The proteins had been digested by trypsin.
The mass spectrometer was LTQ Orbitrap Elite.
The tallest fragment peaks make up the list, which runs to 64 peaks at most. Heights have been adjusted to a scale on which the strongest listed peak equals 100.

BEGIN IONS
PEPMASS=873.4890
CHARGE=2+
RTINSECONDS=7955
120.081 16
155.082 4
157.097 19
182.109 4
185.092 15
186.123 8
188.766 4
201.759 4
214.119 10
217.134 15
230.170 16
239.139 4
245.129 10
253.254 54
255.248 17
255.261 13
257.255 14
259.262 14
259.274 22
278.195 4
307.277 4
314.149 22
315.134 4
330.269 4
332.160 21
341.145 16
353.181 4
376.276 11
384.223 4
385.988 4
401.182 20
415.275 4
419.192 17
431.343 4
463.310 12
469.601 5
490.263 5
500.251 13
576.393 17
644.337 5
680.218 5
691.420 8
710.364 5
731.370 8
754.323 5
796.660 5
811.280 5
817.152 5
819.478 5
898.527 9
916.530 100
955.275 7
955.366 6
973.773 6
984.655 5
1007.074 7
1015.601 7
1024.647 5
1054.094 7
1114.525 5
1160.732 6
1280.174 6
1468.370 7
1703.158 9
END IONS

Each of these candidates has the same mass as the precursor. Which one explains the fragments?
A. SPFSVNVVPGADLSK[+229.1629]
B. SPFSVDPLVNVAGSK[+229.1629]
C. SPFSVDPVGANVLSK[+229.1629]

Best fit: A
The matched b and y ions number 11 for A, 5 for B and 6 for C.

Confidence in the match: very high, 99%
Interpreted peaks: y1 at 376.276 | y2 at 463.310 | y3 at 576.393 | y4 at 691.420 | y6 at 819.478 | y7 at 916.530 | y8 at 1015.601 | b2 at 185.092 | b3 at 332.160 | b4 at 419.192 | b7 at 731.370 | y7-H2O at 898.527 | b3-H2O at 314.149 | b4-H2O at 401.182 | b5-H2O at 500.251 | a2 at 157.097 | int. PG at 155.082 | int. VN-CO at 186.123 | int. VN at 214.119 | int. PF-CO at 217.134 | int. PF at 245.129 | int. PGAD at 341.145 | int. PFSVNV at 644.337 | imm F at 120.081 | cleaved tag at 230.170